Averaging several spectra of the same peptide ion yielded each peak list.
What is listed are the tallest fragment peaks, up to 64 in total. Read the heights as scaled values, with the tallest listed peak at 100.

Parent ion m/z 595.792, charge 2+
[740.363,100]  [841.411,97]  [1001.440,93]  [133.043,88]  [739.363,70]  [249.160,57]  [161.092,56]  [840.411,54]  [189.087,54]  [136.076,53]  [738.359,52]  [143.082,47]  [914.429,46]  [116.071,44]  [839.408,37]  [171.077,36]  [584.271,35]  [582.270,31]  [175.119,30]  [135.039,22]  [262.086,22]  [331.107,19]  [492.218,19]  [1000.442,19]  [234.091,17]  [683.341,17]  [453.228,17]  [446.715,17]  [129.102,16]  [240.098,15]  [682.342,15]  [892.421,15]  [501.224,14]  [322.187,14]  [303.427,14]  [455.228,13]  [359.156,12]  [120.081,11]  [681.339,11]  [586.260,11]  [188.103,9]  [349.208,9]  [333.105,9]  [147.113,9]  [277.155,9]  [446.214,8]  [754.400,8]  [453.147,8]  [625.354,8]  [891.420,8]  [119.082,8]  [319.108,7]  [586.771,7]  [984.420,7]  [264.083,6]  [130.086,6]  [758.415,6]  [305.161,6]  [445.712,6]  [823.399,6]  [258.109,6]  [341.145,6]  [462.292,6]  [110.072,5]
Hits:
- YIC[Carbamidomethyl]EYLTTK: 90%
Intensity explained: 20%
Assigned peaks: {"129.102": "y(1)-H2O", "130.086": "y(1)-NH3", "133.043": "immonium C(cam)", "136.076": "immonium Y", "147.113": "y(1)", "249.160": "a(2)", "277.155": "b(2)", "349.208": "y(3)", "462.292": "y(4)", "625.354": "y(5)", "754.400": "y(6)", "914.429": "y(7)"}

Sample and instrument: The analysed material came from Escherichia coli. Ions fragmented via HCD.